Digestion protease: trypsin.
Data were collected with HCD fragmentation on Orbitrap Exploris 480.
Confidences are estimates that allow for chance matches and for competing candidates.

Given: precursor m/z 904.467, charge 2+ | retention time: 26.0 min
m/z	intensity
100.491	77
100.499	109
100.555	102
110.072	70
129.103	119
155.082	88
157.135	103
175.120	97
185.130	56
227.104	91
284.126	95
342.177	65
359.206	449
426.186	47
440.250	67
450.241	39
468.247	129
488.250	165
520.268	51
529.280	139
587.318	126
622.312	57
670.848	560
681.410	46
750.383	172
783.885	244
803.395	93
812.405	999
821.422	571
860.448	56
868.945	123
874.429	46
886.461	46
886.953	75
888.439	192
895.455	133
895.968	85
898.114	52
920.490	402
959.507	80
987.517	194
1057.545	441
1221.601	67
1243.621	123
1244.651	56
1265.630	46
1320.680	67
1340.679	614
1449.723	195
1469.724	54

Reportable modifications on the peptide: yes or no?
Negative.

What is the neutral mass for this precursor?
The calculation (m/z − 1.00728) × 2 returns 1806.919 Da.

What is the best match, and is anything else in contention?
ALGPEPWHVAYVEPSR (near certain, 99%)

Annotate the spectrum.
110.072: immonium H; 155.082: int. GP; 157.135: a2; 175.120: y1; 185.130: b2; 227.104: int. PE; 284.126: int. GPE; 342.177: y3-NH3; 359.206: y3; 440.250: a5; 450.241: b5-H2O; 468.247: b5; 488.250: y4; 520.268: y9-H2O^2+; 529.280: y9^2+; 587.318: y5; 622.312: y10^2+; 670.848: y11^2+; 750.383: y6; 783.885: y13^2+; 812.405: y14^2+; 821.422: y7; 860.448: a8; 868.945: y15^2+; 888.439: b8; 895.455: p-H2O^2+; 920.490: y8; 987.517: b9; 1057.545: y9; 1221.601: b11; 1243.621: y10; 1320.680: b12; 1340.679: y11; 1449.723: b13; 1469.724: y12